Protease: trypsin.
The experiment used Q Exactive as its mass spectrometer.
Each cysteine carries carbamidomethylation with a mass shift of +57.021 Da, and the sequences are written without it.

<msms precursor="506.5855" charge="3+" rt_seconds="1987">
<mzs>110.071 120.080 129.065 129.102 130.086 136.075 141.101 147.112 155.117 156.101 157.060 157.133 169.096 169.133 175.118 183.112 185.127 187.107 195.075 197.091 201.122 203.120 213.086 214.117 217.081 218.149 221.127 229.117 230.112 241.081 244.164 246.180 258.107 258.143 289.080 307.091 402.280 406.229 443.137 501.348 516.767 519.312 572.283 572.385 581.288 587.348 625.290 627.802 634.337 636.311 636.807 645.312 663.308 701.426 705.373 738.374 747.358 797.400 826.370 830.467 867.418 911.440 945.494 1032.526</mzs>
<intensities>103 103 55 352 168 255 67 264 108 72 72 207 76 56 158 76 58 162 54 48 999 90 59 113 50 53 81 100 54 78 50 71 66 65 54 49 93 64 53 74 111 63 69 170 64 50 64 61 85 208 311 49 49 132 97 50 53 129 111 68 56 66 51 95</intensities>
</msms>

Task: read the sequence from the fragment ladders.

The precursor ion at m/z 506.5855 carries charge 3+, so its neutral mass is 1516.735 Da.

y ions read from the C-terminal end; the starting point is water plus a proton (19.018):
y1 147.112: +128.094 = K
y2 246.180: +99.068 = V
y3 402.280: +156.100 = R
y4 501.348: +99.068 = V
y5 572.385: +71.037 = A
y6 701.426: +129.041 = E
y7 830.467: +129.041 = E
y8 945.494: +115.027 = D
y9 1032.526: +87.032 = S
Spacing between the final y ion and MH+: 485.22 = a gap of unknown composition

The steps fix [gap 485.22]SDEEAVRVK, where a mass stands for residues that they leave open.

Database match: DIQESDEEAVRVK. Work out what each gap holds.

The gap of 485.22 is DIQE, calculated 485.212.
Whole peptide: calculated 1516.737 Da, measured 1516.735.

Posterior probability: 99%
Annotated peaks: 129.102: y1-H2O, 130.086: y1-NH3, 147.112: y1, 201.122: a2, 217.081: int(ES), 229.117: b2, 230.112: int(QE-CO), 246.180: y2, 258.107: int(QE), 402.280: y3, 501.348: y4, 516.767: y9(2+), 572.283: y10-H2O(2+), 572.385: y5, 581.288: y10(2+), 636.311: y11-H2O(2+), 636.807: y11-NH3(2+), 645.312: y11(2+), 701.426: y6, 830.467: y7, 945.494: y8, 1032.526: y9